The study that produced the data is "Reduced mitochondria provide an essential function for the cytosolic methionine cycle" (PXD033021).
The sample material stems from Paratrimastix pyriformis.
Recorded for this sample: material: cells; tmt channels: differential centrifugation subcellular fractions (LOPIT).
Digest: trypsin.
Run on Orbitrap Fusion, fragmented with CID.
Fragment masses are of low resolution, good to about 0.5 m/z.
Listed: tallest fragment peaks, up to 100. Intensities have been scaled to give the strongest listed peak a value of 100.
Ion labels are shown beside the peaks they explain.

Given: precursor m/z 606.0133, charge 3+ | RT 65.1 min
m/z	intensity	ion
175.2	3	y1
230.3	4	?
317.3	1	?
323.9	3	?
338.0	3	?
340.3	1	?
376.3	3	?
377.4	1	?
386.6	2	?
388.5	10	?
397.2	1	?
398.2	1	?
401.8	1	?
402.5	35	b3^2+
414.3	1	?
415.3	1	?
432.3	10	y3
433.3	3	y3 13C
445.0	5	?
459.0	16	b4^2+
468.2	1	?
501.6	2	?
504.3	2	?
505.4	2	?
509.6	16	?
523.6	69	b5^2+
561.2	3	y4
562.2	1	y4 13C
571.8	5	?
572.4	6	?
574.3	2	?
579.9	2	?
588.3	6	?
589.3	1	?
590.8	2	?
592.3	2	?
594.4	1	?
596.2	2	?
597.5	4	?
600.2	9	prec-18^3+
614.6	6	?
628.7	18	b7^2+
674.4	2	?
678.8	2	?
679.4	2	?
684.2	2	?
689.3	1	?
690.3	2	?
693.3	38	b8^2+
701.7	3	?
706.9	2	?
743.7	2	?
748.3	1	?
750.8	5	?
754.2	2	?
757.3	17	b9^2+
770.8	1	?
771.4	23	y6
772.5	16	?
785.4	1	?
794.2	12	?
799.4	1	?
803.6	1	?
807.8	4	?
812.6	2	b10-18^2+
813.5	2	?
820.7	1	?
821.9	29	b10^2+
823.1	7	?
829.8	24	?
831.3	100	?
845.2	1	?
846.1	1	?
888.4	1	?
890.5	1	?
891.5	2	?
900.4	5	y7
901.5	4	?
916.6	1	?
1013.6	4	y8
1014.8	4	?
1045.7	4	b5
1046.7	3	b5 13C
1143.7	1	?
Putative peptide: [+229.1629]-SK[+229.1629]EIEPLEQER (0.99)
PTMs: a TMT 6/10/11-plex tag on the N-terminus and a TMT 6/10/11-plex tag on K2; Calculated monoisotopic mass: 1815.0144 Da; Error: +2.0 ppm; Intensity explained: 48%; Cleavages seen: 7 of 10; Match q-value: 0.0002; Protein's organism: Paratrimastix pyriformis